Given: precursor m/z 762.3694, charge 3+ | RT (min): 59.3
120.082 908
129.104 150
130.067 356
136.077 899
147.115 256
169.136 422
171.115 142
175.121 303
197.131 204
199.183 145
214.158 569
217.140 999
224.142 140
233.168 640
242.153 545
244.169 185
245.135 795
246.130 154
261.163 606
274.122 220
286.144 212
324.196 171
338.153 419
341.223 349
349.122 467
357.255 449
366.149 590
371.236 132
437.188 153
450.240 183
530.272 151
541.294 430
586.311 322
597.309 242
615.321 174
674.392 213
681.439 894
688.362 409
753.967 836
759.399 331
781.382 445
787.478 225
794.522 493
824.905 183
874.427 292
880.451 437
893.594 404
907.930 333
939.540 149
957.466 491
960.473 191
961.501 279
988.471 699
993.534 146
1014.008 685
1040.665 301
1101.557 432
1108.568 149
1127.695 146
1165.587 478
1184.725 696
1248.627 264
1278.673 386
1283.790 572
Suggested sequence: YW(ox)ASLGDDLFINDAFGTAHR
Match confidence: 75%
Next best: none close
Measured neutral mass: 2284.086 Da
Ion assignments: 120.082 (imm. F), 136.077 (imm. Y), 175.121 (y1), 286.144 (LGD internal), 338.153 (a2), 366.149 (b2), 437.188 (b3), 541.294 (y5), 688.362 (y6), 759.399 (y7), 824.905 (y15^2+), 874.427 (y8), 960.473 (y18^2+), 988.471 (y9), 1101.557 (y10), 1248.627 (y11)

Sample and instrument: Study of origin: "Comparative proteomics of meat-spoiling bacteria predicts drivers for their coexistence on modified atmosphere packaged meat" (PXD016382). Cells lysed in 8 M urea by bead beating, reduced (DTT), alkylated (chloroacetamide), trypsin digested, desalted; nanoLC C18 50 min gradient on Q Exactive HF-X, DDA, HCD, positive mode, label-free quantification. The protease here was trypsin. Acquisition: HCD on Q Exactive HF-X.